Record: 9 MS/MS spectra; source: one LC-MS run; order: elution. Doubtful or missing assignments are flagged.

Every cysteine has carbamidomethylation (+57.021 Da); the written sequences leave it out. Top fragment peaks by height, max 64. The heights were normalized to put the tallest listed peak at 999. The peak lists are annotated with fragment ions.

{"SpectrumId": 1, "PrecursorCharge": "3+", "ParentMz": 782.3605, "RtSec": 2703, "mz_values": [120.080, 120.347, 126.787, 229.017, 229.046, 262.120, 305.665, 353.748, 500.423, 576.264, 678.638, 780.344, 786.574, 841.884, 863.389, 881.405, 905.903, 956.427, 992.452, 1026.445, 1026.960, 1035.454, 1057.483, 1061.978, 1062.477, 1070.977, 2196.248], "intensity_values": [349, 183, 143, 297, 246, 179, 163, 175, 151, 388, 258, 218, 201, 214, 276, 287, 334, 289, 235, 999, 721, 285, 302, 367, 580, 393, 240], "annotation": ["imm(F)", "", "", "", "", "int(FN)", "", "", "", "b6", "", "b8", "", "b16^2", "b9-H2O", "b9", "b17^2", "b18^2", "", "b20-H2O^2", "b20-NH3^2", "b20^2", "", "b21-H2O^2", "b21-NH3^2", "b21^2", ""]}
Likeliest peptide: KSSSADFGTFNTSQSHQTASAVS
Est. probability: 0.90
Elemental formula: C97H149N29O39; Protein: Arf-GAP domain and FG repeat-containing protein 1 (AGFG1, P52594); Order not shown by the fragments: K1-D6, F7-G8, F10-H16, A19-S20, V22-S23

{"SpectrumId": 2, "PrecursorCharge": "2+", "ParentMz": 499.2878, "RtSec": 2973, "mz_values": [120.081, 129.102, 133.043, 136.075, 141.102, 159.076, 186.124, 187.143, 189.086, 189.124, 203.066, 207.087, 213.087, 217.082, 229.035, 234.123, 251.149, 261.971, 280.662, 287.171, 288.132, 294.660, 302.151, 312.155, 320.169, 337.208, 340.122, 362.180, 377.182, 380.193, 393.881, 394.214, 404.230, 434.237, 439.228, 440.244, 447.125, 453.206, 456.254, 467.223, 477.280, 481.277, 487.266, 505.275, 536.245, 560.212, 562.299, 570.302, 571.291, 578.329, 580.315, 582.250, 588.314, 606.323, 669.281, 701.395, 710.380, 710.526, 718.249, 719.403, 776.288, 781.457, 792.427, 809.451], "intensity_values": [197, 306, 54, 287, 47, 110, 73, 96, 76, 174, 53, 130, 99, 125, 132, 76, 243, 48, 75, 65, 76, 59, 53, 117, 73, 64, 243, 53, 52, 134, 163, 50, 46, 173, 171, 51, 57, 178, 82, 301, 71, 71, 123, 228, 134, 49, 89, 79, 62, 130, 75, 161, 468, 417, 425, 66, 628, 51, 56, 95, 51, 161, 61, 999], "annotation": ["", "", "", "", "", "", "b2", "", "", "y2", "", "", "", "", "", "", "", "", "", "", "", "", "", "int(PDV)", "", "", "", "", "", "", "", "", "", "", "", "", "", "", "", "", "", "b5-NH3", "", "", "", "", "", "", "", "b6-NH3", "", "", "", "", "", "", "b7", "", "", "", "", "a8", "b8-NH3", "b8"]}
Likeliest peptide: KGQALPDVVA
Est. probability: 0.90
Elemental formula: C44H76N12O14; Protein: Cytosolic 10-formyltetrahydrofolate dehydrogenase (ALDH1L1, O75891); Order not shown by the fragments: K1-G2, Q3-D7, V9-A10

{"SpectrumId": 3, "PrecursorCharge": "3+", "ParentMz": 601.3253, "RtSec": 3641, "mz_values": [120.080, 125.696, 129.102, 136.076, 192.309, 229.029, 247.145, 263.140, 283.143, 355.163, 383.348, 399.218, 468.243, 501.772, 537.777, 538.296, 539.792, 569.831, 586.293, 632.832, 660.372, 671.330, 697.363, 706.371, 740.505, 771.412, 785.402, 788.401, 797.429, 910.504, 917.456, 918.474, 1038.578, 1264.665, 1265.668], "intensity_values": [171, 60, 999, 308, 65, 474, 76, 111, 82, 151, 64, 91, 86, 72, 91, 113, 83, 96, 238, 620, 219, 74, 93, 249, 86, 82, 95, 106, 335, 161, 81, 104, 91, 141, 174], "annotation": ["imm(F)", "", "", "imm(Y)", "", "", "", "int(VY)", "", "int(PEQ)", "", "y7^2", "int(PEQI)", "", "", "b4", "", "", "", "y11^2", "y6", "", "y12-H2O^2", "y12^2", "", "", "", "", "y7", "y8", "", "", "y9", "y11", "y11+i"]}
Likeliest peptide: KVYFPEQIHDVVRAT
Est. probability: 0.90
Elemental formula: C83H128N22O23; Protein: Neutral cholesterol ester hydrolase 1 (NCEH1, Q6PIU2); Order not shown by the fragments: K1-Y3, P5-E6, D10-T15

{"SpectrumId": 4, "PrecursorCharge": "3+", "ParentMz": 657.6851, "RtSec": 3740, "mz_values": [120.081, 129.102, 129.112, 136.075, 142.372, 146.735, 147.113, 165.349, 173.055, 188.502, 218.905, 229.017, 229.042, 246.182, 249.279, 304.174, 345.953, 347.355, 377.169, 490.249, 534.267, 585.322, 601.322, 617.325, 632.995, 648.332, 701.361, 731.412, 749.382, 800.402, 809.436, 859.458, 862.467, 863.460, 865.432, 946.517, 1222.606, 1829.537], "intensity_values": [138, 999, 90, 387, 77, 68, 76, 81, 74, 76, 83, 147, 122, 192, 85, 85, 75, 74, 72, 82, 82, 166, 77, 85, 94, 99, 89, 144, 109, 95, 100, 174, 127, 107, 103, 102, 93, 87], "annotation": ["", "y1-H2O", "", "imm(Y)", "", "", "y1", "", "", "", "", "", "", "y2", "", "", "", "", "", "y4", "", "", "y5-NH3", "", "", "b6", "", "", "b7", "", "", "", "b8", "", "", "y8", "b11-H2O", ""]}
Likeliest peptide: KYVAADTLYSQIKEDVK
Est. probability: 0.90
Elemental formula: C89H143N21O29; Protein: Dystonin (DST, Q03001); Order not shown by the fragments: K1-D6, S10-K13, E14-D15

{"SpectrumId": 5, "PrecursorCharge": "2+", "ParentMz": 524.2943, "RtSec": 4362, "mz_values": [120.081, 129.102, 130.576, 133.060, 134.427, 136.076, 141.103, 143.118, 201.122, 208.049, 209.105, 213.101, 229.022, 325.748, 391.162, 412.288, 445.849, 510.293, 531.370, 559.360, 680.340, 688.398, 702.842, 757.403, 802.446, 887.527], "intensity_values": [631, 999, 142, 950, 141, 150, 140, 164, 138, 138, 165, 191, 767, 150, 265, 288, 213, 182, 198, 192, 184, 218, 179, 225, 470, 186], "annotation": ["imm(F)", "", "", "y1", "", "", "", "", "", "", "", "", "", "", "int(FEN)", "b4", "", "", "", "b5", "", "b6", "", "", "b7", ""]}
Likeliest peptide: KLGIFENLN
Est. probability: 0.99
Elemental formula: C48H78N12O14; Protein: Phosphatidylinositol-3-phosphate phosphatase MTMR1 (MTMR1, Q13613); Order not shown by the fragments: K1-I4

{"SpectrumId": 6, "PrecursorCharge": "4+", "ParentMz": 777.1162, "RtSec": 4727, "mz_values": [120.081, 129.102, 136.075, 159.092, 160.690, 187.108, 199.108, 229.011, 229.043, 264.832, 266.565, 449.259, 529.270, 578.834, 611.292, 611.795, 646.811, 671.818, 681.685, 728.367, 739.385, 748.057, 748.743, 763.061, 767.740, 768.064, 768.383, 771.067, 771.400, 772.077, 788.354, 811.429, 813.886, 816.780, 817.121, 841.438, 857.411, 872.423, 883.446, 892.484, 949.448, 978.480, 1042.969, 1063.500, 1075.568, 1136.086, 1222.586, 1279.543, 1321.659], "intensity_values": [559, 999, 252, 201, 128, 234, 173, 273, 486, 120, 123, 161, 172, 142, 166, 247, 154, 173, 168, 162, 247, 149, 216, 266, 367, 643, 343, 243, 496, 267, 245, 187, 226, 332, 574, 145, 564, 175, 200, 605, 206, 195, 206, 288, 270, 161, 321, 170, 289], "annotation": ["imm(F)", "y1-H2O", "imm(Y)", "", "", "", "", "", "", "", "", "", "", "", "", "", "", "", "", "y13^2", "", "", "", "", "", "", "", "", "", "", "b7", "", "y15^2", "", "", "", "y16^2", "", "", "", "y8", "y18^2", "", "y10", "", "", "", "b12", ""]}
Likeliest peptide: KENPGFDFSGAEISGNYTKGGPDFSNLEK
Est. probability: 0.90
Elemental formula: C137H201N35O48; Protein: NudC domain-containing protein 2 (NUDCD2, Q8WVJ2); Order not shown by the fragments: K1-D7, F8-A11, G15-N16, Y17-K19, P22-K29

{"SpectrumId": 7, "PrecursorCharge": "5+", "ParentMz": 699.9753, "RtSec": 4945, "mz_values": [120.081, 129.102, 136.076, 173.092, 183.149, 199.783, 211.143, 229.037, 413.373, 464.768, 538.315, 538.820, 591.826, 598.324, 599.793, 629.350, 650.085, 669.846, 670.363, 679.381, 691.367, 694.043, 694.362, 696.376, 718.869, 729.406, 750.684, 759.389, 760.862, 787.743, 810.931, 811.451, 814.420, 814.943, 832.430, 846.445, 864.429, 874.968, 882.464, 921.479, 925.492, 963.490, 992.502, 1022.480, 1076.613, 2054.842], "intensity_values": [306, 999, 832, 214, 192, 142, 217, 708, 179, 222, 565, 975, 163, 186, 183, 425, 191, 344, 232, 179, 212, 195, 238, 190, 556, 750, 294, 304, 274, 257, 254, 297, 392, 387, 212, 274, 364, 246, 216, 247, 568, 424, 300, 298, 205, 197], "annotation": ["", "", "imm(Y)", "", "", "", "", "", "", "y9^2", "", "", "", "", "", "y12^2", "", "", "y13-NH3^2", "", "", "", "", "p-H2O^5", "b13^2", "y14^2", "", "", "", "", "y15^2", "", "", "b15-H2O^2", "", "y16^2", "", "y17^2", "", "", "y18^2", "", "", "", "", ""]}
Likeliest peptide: KYVAVMPPHIGDQPLTGAYTVTLDGRGPSRVIS
Est. probability: 0.90
Elemental formula: C156H251N43O46S; Protein: Flavin reductase (NADPH) (BLVRB, P30043); Order not shown by the fragments: K1-Q13, P14-L15, T20-V21, T22-D24, G25-S33

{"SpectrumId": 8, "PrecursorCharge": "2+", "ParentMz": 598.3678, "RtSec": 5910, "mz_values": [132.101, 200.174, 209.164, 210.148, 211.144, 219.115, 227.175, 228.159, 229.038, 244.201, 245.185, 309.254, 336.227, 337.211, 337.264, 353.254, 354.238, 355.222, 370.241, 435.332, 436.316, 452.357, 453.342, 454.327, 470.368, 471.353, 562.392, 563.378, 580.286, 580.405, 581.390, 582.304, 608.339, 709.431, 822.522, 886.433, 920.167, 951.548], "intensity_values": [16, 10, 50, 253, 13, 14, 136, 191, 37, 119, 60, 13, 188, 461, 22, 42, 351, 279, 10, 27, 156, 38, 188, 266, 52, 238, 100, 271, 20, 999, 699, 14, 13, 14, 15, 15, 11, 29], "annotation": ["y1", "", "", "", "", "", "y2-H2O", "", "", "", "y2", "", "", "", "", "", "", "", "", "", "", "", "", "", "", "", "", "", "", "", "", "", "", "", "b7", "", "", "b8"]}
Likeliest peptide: QLIKELPELL
Est. probability: 0.45
Alternatives: KIQPEILELI (prob. 0.10); anything else (prob. 0.45)
The fragments do not clearly separate these candidates.

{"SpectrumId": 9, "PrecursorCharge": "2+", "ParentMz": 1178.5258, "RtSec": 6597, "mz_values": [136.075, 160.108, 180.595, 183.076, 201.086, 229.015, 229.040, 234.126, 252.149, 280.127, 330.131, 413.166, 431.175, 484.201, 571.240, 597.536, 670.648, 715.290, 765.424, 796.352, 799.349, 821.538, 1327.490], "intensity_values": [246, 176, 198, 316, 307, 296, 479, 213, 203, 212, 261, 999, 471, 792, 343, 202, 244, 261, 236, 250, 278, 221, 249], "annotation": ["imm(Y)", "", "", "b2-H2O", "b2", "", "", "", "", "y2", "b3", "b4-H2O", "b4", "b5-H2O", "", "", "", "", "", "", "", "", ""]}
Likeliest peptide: (ac)-SAETASGPTEDQVEILEYNFN
Est. probability: 0.90
Elemental formula: C101H150N24O41; Protein: Homeodomain-only protein (HOPX, Q9BPY8); Order not shown by the fragments: S1-A2, A5-N19, F20-N21

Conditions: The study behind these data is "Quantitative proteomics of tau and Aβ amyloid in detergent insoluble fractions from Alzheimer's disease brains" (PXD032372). Taxonomy: Homo sapiens. Conditions of this sample: material: frontal cortex; clinical group: Alzheimer's disease. Proteins were subjected to digestion with Lys-N. For these measurements the instrument was Orbitrap Eclipse and fragmentation was done by HCD.